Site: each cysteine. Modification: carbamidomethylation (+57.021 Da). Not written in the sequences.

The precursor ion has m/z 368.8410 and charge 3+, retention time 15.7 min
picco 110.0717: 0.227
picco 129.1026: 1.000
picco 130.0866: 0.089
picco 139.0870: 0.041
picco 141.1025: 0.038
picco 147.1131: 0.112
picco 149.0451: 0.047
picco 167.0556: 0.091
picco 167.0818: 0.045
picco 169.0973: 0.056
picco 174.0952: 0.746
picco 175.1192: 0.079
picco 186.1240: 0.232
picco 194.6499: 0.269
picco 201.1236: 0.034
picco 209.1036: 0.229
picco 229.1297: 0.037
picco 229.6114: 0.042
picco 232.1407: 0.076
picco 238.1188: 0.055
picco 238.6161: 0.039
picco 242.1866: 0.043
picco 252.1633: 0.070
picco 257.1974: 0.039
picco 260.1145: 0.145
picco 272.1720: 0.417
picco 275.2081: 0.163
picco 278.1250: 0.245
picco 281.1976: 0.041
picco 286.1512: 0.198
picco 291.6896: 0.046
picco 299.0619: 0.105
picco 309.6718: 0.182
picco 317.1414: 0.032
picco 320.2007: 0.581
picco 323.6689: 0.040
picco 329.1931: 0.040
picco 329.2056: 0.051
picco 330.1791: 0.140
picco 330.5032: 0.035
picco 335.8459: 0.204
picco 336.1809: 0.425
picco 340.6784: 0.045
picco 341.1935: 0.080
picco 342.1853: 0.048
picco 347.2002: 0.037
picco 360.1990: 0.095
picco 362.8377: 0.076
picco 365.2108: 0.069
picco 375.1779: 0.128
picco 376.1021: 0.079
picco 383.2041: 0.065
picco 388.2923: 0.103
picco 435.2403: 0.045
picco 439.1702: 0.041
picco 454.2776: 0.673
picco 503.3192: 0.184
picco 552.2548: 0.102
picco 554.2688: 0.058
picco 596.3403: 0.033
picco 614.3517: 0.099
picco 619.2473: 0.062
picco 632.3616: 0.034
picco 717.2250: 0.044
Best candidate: HAS(+79.97)PEDIKK
How sure: 99%
Other candidates: none
Mods: phosphorylation on S3
Molecular formula: C44H74N13O18P
Mass error: -0.1 ppm
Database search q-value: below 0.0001
Protein match: DnaJ homolog subfamily B member 6 (DNAJB6, O75190)
Location: 13-21
Species: Homo sapiens
Neutral mass: 1103.501 Da
Stretches of unproven order: H1-A2
Explained peaks: y1 = 147.1131, y2 = 275.2081, y3 = 388.2923, y3(2+) = 194.6499, y4 = 503.3192, y4(2+) = 252.1633, y5 = 632.3616, y6(2+) = 365.2108, b2 = 209.1036, b3 = 376.1021, b6 = 717.2250, y1-H2O = 129.1026, y1-NH3 = 130.0866, y2-H2O = 257.1974, y5-H2O = 614.3517, y8-H3PO4(2+) = 435.2403, b3-H3PO4 = 278.1250, b4-H3PO4 = 375.1779, b6-H3PO4 = 619.2473, precursor-H3PO4(3+) = 336.1809, precursor-H2O(3+) = 362.8377, imm H = 110.0717

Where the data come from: The sample derives from Homo sapiens. Protein digestion was performed with trypsin. Instrument = Q Exactive HF; fragmentation = HCD.